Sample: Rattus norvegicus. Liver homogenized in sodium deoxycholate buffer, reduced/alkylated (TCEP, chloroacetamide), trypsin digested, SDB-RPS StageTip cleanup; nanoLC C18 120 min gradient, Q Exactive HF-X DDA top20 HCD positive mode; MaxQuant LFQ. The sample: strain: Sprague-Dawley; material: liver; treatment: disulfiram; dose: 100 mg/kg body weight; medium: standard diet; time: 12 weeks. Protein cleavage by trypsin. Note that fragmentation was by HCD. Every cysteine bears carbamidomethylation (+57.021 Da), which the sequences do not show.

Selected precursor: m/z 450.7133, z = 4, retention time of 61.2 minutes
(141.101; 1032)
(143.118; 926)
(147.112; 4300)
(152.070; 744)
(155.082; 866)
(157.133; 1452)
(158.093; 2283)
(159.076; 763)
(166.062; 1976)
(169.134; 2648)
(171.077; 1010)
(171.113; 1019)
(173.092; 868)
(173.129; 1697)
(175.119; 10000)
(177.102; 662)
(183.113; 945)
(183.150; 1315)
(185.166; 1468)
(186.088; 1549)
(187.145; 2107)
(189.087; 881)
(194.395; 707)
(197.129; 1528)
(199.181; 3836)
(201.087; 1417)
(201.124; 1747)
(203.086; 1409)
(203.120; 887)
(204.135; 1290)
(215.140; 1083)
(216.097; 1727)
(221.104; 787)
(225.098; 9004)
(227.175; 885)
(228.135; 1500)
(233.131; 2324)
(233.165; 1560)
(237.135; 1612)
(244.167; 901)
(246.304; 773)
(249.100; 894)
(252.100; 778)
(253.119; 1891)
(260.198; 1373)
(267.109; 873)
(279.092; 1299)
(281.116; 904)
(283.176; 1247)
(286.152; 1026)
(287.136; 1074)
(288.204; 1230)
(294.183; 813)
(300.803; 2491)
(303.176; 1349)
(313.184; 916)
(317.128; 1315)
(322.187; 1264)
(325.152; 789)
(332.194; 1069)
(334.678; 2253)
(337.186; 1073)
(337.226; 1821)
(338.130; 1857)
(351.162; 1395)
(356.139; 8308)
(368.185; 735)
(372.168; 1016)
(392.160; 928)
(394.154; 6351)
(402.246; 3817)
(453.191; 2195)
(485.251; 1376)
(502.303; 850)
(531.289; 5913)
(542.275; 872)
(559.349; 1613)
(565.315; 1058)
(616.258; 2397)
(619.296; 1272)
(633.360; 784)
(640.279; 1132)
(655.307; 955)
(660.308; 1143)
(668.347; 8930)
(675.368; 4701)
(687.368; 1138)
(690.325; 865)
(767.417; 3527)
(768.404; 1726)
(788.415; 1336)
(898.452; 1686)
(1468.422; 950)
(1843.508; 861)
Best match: SHMPYTNAMVHEVQR
Posterior probability: 99%
Mods: none; Molecular formula: C76H118N24O23S2; Matched intensity: 40%; Cleavages seen: 13 of 14; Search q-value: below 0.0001; Protein's organism: Rattus norvegicus; Measured neutral mass: 1798.824 Da; Residues whose order the peaks leave open: S1-H2
Peak labels: [(175.119, "y1"), (303.176, "y2"), (402.246, "y3"), (531.289, "y4"), (668.347, "y5"), (334.678, "y5^2+"), (767.417, "y6"), (898.452, "y7"), (485.251, "y8^2+"), (542.275, "y9^2+"), (225.098, "b2"), (356.139, "b3"), (453.191, "b4"), (616.258, "b5"), (158.093, "y1-NH3"), (286.152, "y2-NH3"), (338.130, "b3-H2O"), (287.136, "TNA internal"), (317.128, "NAM internal")]